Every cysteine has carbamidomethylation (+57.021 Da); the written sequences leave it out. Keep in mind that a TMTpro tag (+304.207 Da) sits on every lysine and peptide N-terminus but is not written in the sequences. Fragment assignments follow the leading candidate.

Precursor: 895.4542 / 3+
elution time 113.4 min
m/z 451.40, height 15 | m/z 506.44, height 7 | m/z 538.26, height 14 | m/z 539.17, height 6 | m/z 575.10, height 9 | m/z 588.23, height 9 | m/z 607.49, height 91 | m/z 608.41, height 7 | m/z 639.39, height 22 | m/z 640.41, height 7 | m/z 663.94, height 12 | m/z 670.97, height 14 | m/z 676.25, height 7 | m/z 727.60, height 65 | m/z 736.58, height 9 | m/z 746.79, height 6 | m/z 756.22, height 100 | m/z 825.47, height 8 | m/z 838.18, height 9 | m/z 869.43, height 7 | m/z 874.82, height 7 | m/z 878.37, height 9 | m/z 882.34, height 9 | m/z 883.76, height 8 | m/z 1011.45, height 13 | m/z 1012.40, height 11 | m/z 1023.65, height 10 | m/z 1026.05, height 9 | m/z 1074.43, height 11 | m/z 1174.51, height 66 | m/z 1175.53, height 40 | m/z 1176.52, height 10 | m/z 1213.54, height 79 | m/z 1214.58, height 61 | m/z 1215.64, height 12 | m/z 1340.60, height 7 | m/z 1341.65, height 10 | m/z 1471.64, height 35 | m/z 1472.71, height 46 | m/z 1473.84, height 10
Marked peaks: 451.40 y1, 538.26 y2, 639.39 y3, 825.47 y4, 882.34 y5, 1213.54 y8, 607.49 y8++, 663.94 y9++, 756.22 y11++, 1011.45 b6, 1174.51 b7, 1471.64 b10, 736.58 b10++, 1023.65 b15++, 1074.43 b16++, 746.79 y11-H2O++, 676.25 b3-H2O, 878.37 b5-H2O, 1340.60 b9-H2O, 670.97 b9-H2O++, 727.60 b10-H2O++, 539.17 y2 M+1, 640.41 y3 M+1, 1012.40 b6 M+1, 1175.53 b7 M+1, 1214.58 y8 M+1
Shortlist:
  FELSDDYPSLPSM(ox)GWTSK	99%
Modifications: oxidation on M13; Theoretical neutral mass: 2683.3337 Da; Error: +2.6 ppm; Protein's organism: Mus musculus; Neutral mass: 2683.341 Da; Stretches of unproven order: F1-D6, P8-S9, P11-M13

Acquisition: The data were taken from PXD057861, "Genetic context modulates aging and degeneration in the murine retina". Species: Mus musculus. Experimental condition: material: retina; mixed conditions: nine mouse strains at 4, 12 and 18 months, both sexes, plus pooled carrier channel. Enzymatic digestion was performed using trypsin. Spectra from Orbitrap Eclipse, fragmentation method CID. Expect fragment mass errors of up to 0.5 m/z.